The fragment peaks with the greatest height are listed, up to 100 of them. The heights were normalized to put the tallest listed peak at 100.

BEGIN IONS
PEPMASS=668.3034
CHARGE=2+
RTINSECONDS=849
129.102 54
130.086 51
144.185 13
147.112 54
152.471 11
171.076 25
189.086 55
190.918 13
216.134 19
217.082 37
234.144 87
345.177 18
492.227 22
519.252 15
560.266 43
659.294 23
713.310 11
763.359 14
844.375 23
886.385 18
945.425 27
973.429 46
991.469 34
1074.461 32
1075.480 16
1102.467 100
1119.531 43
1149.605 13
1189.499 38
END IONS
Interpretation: SEQEVRDEESK [confident, 99%]
Modified residues: none
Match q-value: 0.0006
Organism: Marchantia polymorpha
Residues the ladder does not order: S1-E2, E4-V5, R6-D7
Ions assigned: y1 (147.112) | y2 (234.144) | y4 (492.227) | y6 (763.359) | y8 (991.469) | y9 (1119.531) | y9²⁺ (560.266) | b2 (217.082) | b7 (844.375) | b8 (973.429) | b9 (1102.467) | b10 (1189.499) | y1-H2O (129.102) | y1-NH3 (130.086) | y2-H2O (216.134) | y3-H2O (345.177) | a2 (189.086) | a8 (945.425) | prec-H2O²⁺ (659.294)

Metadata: The sample originates from Marchantia polymorpha. Digestion of the proteins employed trypsin. Measured on Orbitrap Exploris 480 (HCD).